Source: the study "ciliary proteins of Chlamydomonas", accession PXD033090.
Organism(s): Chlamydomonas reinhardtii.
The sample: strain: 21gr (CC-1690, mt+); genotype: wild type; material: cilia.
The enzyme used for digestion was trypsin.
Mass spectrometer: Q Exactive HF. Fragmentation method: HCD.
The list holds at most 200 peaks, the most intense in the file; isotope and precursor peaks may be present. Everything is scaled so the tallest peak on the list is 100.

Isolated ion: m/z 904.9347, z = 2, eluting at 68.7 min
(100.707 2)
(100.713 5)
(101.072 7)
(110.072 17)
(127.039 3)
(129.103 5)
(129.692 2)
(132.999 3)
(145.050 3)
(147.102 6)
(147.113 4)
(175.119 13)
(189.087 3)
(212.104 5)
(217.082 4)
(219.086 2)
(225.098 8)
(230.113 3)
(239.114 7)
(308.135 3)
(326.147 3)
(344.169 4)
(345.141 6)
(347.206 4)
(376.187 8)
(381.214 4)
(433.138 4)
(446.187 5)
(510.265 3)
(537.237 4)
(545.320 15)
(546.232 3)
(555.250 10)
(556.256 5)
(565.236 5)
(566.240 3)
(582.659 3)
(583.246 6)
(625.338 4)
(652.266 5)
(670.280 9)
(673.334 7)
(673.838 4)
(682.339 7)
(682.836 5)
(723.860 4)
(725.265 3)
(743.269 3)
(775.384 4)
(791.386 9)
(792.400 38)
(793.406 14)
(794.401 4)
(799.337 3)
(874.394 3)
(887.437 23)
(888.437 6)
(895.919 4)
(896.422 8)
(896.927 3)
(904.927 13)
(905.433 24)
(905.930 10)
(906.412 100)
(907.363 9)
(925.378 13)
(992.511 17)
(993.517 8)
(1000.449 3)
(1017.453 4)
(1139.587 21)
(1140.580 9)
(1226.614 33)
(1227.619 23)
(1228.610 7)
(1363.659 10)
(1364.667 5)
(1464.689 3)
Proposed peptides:
1) SEQTHSFSLPNAYTAR: 0.99
Modifications: none | Molecular formula: C78H117N23O27 | Precursor error: +3.3 ppm | Bond coverage: 10 of 15 | Observed mass: 1807.855 Da | Order not fixed by the main ion series: S1-E2, S8-L9, P10-A12, T14-A15
Fragment annotation: 101.07 [immonium Q], 110.07 [immonium H], 175.12 [y1], 189.09 [a2], 212.10 [internal PN], 217.08 [b2], 225.10 [internal HS], 230.11 [internal QT], 239.11 [internal TH], 308.14 [internal THS-H2O], 326.15 [internal THS], 345.14 [b3], 347.21 [y3], 446.19 [b4], 510.27 [y4], 555.25 [a5], 556.26 [a5 13C], 565.24 [b5-H2O], 566.24 [b5-H2O 13C], 583.25 [b5], 652.27 [b6-H2O], 670.28 [b6], 673.33 [y12-H2O(2+)], 673.84 [y12-H2O(2+) 13C], 682.34 [y12(2+)], 682.84 [y12(2+) 13C], 723.86 [y13-H2O(2+)], 775.38 [y7-NH3], 792.40 [y7], 793.41 [y7 13C], 799.34 [b7-H2O], 895.92 [p-H2O(2+)], 896.42 [p-NH3(2+)], 896.93 [p-NH3(2+) 13C], 904.93 [p(2+)], 905.43 [p(2+) 13C], 905.93 [p(2+) 13C2], 992.51 [y9], 993.52 [y9 13C], 1000.45 [b9-NH3], 1017.45 [b9], 1139.59 [y10], 1140.58 [y10 13C], 1226.61 [y11], 1227.62 [y11 13C], 1363.66 [y12], 1364.67 [y12 13C]